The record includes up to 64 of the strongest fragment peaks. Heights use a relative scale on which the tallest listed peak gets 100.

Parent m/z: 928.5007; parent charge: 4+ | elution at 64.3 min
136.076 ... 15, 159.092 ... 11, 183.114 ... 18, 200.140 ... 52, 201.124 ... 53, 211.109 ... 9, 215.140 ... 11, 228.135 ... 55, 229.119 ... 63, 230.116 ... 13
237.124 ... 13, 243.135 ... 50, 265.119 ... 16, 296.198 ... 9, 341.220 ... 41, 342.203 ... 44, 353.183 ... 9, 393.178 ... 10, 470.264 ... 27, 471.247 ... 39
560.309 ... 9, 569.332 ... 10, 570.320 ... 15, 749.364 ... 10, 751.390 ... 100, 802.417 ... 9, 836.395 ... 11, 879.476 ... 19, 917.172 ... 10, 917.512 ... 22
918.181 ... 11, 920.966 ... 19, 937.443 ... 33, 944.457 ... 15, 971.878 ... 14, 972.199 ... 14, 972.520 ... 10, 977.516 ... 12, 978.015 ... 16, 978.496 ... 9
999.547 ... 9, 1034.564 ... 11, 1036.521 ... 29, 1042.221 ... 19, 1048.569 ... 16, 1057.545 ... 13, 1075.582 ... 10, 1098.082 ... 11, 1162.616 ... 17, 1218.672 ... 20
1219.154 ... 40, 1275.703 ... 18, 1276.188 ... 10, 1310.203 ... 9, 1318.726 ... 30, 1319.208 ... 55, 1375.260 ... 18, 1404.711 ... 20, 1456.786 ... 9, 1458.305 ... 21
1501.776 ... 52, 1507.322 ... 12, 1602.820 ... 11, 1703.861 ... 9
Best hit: NLLEVQTYISILQ(+0.98)QIIHTTPPASIVTSGMREEK (speculative) or NLLEVQ(+0.98)TYISILQQIIHTTPPASIVTSGMREEK (speculative) or N(+0.98)LLEVQTYISILQQIIHTTPPASIVTSGMREEK (speculative)
The fragments leave the site open.
From protein: Filensin (BFSP1, Q12934)
Protein positions: 179-211
Observed mass: 3709.974 Da
Explained peaks (first sequence): y14²⁺ 751.390; int(EV) 229.119; b2 228.135; y24²⁺ 1319.208; int(IS) 201.124; a2 200.140; y14 1501.776; int(LE) 243.135; int(LEV) 342.203; b3 341.220; y22²⁺ 1219.154; y8 937.443; y9 1036.521; b4 470.264; y25³⁺ 917.512; y13 1404.711; y17²⁺ 920.966; y23²⁺ 1275.703; int(IS-H2O) 183.114; y21²⁺ 1162.616; y18²⁺ 13C 978.015; int(TY) 265.119; imm(Y) 136.076; int(TY-CO) 237.124; int(QT) 230.116; y18²⁺ 977.516; int(LE-CO) 215.140; y20²⁺ 1098.082; y15 1602.820; y7 836.395; y6 749.364; int(QTY) 393.178; b5 569.332; b2-NH3 211.109; y16 1703.861; y24-H2O²⁺ 1310.203; int(PPAS) 353.183

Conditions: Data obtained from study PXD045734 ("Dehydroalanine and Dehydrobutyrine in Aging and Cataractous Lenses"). The origin of the sample is Homo sapiens. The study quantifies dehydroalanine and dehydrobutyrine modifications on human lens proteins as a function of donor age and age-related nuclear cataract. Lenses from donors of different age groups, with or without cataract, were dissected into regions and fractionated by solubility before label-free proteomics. Recorded for this sample: material: lens fiber cells; extract: urea-insoluble fraction; lens region: inner nucleus. Proteins were proteolysed with trypsin. Mass spectrometer: Q Exactive. Fragmentation method: HCD.